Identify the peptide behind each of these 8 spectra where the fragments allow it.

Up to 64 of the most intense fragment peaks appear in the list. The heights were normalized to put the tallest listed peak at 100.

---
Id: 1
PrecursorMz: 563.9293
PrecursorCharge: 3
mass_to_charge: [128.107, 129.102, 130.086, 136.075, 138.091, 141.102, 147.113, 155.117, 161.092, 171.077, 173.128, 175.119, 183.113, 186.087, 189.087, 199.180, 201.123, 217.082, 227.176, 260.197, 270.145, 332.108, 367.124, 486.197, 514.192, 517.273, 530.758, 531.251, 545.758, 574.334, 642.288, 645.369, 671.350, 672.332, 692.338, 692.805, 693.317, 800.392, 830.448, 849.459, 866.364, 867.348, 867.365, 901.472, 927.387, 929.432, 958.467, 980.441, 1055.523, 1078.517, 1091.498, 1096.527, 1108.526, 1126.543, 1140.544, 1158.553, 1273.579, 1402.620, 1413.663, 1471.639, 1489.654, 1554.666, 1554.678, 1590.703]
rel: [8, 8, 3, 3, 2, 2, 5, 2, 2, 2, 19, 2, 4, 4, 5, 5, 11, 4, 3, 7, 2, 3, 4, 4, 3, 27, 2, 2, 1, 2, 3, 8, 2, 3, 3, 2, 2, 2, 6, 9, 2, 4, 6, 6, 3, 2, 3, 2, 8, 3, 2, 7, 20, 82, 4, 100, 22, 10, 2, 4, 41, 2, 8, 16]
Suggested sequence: VTSEDPDD(-18.01)GFKPTSGR [55%]; alternatively VTSEDPD(-18.01)DGFKPTSGR [35%]
Ions assigned (top candidate): 1158.553 [y(11)]; 1489.654 [y(14)]; 517.273 [y(5)]; 1273.579 [y(12)]; 173.128 [a(2)]; 1590.703 [y(15)]; 201.123 [b(2)]; 1402.620 [y(13)]; 849.459 [y(8)]; 645.369 [y(6)]; 189.087 [int TS]; 1471.639 [y(14)-H2O]; 217.082 [int SE]; 367.124 [int PDD(-18.01)G]; 1140.544 [y(11)-H2O]; 183.113 [b(2)-H2O]; 332.108 [int SED]; 514.192 [int PDD(-18.01)GF]; 642.288 [int PDD(-18.01)GFK]; 270.145 [b(3)-H2O]; 692.805 [y(13)-H2O++]; 171.077 [int TS-H2O]; 175.119 [y(1)]; 161.092 [int TS-CO]; 531.251 [y(10)++]

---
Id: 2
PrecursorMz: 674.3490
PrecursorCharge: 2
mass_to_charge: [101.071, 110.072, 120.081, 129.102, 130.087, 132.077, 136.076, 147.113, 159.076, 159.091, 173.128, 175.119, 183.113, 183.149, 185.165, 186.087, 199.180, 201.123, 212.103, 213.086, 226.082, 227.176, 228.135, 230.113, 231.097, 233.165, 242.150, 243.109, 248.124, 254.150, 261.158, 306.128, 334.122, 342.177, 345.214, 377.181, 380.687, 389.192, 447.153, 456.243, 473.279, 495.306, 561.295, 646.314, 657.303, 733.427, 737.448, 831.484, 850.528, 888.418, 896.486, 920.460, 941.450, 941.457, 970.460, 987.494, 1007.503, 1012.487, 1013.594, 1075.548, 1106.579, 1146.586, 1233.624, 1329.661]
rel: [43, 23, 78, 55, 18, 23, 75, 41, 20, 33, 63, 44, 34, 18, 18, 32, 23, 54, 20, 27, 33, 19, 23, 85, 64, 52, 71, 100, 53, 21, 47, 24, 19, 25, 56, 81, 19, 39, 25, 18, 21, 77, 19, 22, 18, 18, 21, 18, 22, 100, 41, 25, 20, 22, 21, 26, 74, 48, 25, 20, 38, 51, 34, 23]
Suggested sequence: M(+15.99)WYLLQLHAR isolated at M+1 [35%]
Ions assigned: 136.076 [immonium Y]; 175.119 [y(1)]; 101.071 [immonium Q]; 159.091 [immonium W]; 1013.594 [y(8)]; 306.128 [a(2)]; 110.072 [immonium H]; 850.528 [y(7)]; 737.448 [y(6)]; 334.122 [b(2)]

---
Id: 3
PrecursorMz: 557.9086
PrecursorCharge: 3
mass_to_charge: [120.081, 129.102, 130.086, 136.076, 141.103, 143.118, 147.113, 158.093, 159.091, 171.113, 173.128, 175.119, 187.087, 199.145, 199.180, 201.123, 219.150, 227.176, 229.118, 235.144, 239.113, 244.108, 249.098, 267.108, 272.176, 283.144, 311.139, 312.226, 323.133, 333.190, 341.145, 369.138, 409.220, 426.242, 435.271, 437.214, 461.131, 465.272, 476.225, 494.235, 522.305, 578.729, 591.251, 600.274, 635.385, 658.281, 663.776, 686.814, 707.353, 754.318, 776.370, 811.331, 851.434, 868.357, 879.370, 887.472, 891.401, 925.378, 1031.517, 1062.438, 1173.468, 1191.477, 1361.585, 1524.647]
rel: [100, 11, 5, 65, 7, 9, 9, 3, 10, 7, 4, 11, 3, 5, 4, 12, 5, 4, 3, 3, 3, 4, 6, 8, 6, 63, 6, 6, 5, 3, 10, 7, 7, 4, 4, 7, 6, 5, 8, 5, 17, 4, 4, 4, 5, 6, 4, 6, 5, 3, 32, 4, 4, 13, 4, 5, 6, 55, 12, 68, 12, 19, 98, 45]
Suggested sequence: FYGIEHGGGYDS(+27.99)WR [90%]
Ions assigned: 120.081 [immonium F]; 1361.585 [y(12)]; 1062.438 [y(9)]; 136.076 [immonium Y]; 283.144 [a(2)]; 925.378 [y(8)]; 1524.647 [y(13)]; 1191.477 [y(10)]; 868.357 [y(7)]; 1173.468 [y(10)-H2O]; 175.119 [y(1)]; 159.091 [immonium W]; 143.118 [int GI-CO]; 476.225 [y(3)]; 267.108 [int EH]; 171.113 [int GI]; 437.214 [int GIEH]; 311.139 [b(2)]; 249.098 [int EH-H2O]; 591.251 [y(4)]; 811.331 [y(6)]; 158.093 [y(1)-NH3]; 239.113 [int EH-CO]; 754.318 [y(5)]

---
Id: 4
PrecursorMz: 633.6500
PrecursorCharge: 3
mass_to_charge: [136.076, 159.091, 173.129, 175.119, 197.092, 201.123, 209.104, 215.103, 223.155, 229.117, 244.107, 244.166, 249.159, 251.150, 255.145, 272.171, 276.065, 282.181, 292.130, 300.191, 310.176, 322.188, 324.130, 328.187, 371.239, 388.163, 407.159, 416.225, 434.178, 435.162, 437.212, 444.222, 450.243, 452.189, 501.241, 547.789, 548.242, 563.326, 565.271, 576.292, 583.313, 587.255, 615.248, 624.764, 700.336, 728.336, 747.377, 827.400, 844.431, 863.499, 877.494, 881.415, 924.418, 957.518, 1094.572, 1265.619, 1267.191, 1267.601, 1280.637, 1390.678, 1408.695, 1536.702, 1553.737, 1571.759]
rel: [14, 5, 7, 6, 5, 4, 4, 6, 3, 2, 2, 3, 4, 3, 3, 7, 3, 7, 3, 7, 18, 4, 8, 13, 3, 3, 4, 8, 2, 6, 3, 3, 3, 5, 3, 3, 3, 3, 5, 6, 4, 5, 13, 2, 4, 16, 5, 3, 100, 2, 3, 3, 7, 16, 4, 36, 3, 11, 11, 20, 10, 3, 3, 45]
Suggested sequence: (+27.99)-VSLYQDAHIPDNFVPR [60%]; alternatively VS(+27.99)LYQDAHIPDNFVPR [30%]
Ions assigned (top candidate): 844.431 [y(7)]; 1571.759 [y(13)]; 1390.678 [y(12)-H2O]; 310.176 [b(3)-H2O]; 957.518 [y(8)]; 136.076 [immonium Y]; 328.187 [b(3)]; 1267.601 [b(11)]; 1280.637 [y(11)]; 1408.695 [y(12)]; 324.130 [int DAH]; 272.171 [y(2)]; 173.129 [int SL-CO]; 300.191 [a(3)]; 924.418 [b(8)-H2O]; 175.119 [y(1)]; 215.103 [b(2)]; 197.092 [b(2)-H2O]; 747.377 [y(6)]; 452.189 [int QDAH]; 1094.572 [y(9)]; 201.123 [int SL]; 407.159 [int YQD]; 583.313 [y(10)++]; 209.104 [int AH]; 322.188 [int AHI]; 827.400 [y(7)-NH3]; 251.150 [int HI]; 1553.737 [y(13)-H2O]; 223.155 [int HI-CO]; 255.145 [y(2)-NH3]; 371.239 [y(3)]; 437.212 [int DAHI]; 292.130 [int YQ]; 547.789 [y(9)++]

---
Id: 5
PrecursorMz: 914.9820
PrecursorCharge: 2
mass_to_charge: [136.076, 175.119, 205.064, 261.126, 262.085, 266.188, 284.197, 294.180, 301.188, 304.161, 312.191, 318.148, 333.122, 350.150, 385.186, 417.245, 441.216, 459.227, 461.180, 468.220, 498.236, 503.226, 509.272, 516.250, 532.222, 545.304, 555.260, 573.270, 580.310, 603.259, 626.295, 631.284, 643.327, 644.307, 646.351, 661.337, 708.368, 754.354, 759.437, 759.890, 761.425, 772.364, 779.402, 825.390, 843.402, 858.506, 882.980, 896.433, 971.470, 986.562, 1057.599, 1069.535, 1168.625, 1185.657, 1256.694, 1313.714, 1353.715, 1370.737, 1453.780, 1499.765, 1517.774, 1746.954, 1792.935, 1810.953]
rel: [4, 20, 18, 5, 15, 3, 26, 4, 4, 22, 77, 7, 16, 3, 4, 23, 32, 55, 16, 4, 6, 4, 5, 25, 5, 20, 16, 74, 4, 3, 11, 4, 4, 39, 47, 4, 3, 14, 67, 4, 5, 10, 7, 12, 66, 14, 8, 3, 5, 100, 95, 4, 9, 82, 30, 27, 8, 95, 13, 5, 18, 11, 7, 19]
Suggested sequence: (+27.99)-IGIM(+15.99)GGAQAAGVLTQIER [80%]
Ions assigned: 986.562 [y(9)]; 1370.737 [y(14)]; 1057.599 [y(10)]; 1185.657 [y(11)]; 312.191 [b(3)]; 573.270 [b(6)]; 759.437 [y(6)]; 843.402 [b(9)]; 459.227 [b(4)]; 646.351 [y(5)]; 644.307 [b(7)]; 441.216 [b(4)-H2O]; 1256.694 [y(12)]; 1313.714 [y(13)]; 284.197 [a(3)]; 516.250 [b(5)]; 417.245 [y(3)]; 304.161 [y(2)]; 545.304 [y(4)]; 175.119 [y(1)]; 205.064 [int M(+15.99)G]; 1517.774 [y(15)]; 555.260 [b(6)-H2O]; 333.122 [int M(+15.99)GGA]; 262.085 [int M(+15.99)GG]; 754.354 [b(8)-H2O]; 858.506 [y(7)]; 1453.780 [y(15)-CH4SO]; 825.390 [b(9)-H2O]; 626.295 [b(7)-H2O]; 772.364 [b(8)]; 1168.625 [y(11)-NH3]; 882.980 [p-CH4SO++]; 1353.715 [y(14)-NH3]; 779.402 [b(9)-CH4SO]; 318.148 [int GIM(+15.99)]; 498.236 [b(5)-H2O]; 509.272 [b(6)-CH4SO]; 261.126 [int IM(+15.99)]; 1499.765 [y(15)-H2O]; 294.180 [b(3)-H2O]; 580.310 [b(7)-CH4SO]; 896.433 [b(10)-H2O]; 708.368 [b(8)-CH4SO]

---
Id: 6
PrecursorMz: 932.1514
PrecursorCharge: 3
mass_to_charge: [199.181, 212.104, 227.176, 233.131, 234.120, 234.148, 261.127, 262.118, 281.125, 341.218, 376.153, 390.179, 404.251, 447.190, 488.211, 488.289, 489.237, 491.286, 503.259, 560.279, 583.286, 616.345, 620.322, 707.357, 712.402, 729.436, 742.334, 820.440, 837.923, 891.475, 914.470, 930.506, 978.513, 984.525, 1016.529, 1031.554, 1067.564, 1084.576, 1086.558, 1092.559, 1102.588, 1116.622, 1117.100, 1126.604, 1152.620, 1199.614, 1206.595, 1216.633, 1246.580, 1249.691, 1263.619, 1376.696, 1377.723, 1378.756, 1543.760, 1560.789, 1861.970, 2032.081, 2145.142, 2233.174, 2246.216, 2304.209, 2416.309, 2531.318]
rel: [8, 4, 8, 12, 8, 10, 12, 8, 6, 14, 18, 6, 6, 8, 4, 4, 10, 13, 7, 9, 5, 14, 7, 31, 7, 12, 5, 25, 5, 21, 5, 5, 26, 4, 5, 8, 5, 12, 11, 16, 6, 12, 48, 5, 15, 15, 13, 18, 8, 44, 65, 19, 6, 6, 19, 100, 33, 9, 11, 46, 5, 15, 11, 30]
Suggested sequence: M(+15.99)LDLAPSAEEEVLKPDLTPN(+0.98)PVLQR isolated at M+2 [35%]; alternatively M(+15.99)LDLAPSAEEEVLKPDLTPNPVLQ(+0.98)R isolated at M+2 [20%]
Ions assigned (top candidate): 1117.100 [y(20)++]; 2233.174 [y(20)]; 376.153 [b(3)]; 1152.620 [y(21)++]; 2304.209 [y(21)]; 341.218 [int VLQ]; 233.131 [a(2)]; 261.127 [b(2)]; 489.237 [b(4)]; 560.279 [b(5)]; 2032.081 [y(18)-NH3]; 1378.756 [y(12)]; 1016.529 [y(18)-NH3++]

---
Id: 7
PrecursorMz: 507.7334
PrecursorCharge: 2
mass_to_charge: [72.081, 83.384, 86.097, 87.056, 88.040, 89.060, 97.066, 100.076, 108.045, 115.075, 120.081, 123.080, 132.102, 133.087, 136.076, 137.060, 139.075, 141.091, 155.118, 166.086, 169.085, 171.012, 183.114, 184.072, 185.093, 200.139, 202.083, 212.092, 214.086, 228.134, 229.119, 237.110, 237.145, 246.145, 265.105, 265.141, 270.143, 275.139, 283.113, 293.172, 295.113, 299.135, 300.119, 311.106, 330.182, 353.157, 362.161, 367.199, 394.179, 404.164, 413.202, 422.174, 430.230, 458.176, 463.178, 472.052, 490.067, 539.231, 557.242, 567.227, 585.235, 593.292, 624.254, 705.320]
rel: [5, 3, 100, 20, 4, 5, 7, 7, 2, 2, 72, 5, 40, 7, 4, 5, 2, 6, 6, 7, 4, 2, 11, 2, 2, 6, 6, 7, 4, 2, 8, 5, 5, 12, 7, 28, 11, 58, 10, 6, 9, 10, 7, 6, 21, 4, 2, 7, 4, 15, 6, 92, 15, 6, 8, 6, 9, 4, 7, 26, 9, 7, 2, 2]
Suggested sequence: (+27.99)-VFM(+15.99)YPSNI [80%]
Ions assigned: 86.097 [immonium L/I]; 422.174 [b(3)]; 120.081 [immonium F]; 275.139 [b(2)]; 132.102 [y(1)]; 567.227 [b(4)-H2O]; 87.056 [immonium N]; 430.230 [y(4)]; 404.164 [b(3)-H2O]; 246.145 [y(2)]; 299.135 [int PSN]; 283.113 [int M(+15.99)Y-CO]; 585.235 [b(4)]; 295.113 [int FM(+15.99)]; 229.119 [y(2)-NH3]; 593.292 [y(5)]; 100.076 [a(1)]; 557.242 [a(4)]; 458.176 [int FM(+15.99)Y]; 413.202 [y(4)-NH3]; 311.106 [int M(+15.99)Y]; 202.083 [int SN]; 72.081 [immonium V]; 136.076 [immonium Y]; 394.179 [a(3)]; 185.093 [int PS]; 228.134 [y(2)-H2O]; 184.072 [int SN-H2O]; 705.320 [b(6)-CH4SO]

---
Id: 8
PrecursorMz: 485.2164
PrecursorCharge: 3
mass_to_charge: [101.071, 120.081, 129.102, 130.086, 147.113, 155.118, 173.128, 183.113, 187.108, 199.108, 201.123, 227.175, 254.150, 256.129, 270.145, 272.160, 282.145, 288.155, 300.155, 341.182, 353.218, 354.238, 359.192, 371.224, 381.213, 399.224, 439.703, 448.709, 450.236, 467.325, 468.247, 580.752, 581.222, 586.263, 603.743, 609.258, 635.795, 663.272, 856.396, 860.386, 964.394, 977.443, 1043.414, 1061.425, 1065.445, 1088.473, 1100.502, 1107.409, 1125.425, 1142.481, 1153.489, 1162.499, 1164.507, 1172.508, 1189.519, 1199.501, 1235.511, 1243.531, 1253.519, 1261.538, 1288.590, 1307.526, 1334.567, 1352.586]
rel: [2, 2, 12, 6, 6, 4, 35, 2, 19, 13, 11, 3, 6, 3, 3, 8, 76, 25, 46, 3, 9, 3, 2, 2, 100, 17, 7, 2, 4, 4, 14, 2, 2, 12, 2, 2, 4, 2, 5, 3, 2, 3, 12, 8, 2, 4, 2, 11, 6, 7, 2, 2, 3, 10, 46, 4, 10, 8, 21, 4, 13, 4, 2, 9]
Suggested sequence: no confident match

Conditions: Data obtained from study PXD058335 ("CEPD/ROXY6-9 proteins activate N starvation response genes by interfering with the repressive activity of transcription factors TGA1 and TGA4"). The origin of the sample is Arabidopsis thaliana. enzyme=trypsin. Run on Q Exactive HF. Peaks come from MaxQuant's processed lists, in which most multiply charged fragments are given as 1+.